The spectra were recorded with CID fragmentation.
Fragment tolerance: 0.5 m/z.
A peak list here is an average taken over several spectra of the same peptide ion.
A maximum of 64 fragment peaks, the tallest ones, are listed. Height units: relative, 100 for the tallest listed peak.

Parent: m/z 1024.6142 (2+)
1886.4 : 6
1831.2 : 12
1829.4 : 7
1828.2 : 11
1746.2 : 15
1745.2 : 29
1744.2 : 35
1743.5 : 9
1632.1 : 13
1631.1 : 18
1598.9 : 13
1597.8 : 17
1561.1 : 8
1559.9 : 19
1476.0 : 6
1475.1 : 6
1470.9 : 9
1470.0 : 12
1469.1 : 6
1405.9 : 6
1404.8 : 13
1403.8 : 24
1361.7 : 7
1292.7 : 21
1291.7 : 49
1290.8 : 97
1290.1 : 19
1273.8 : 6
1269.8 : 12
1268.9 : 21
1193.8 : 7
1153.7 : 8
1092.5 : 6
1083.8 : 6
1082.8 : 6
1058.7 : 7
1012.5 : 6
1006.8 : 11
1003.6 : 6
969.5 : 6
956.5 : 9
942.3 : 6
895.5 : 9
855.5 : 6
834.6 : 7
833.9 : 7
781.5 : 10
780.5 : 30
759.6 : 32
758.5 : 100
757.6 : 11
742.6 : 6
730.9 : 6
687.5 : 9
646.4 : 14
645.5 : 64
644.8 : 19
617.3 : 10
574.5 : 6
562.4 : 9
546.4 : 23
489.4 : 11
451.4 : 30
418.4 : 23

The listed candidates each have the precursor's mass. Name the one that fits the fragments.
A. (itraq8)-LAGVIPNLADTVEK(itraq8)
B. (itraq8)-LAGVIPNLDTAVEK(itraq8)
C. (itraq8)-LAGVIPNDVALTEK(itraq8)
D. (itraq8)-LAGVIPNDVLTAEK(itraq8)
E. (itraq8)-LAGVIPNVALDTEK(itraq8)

A, i.e. (itraq8)-LAGVIPNLADTVEK(itraq8). Matched b and y ions stand at 20 for A, 17 for B, 16 for C, 16 for D and 16 for E.

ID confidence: firm
Peak annotations:
758.5,b5
1290.8,y9
645.5,b4
1291.7,y9 M+1
759.6,b5 M+1
451.4,y1
780.5,y4
1403.8,y10
418.4,b1
546.4,b3
1268.9,b10
1559.9,y12
1631.1,y13
1597.8,b13
646.4,b4 M+1
1598.9,b13 M+1
1404.8,y10 M+1
1632.1,y13 M+1
1269.8,b10 M+1
489.4,b2
781.5,y4 M+1
562.4,y2-H2O
895.5,y5
1153.7,b9
1561.1,y12 M+1
1193.8,y8
1082.8,b8
855.5,b6
1273.8,y9-NH3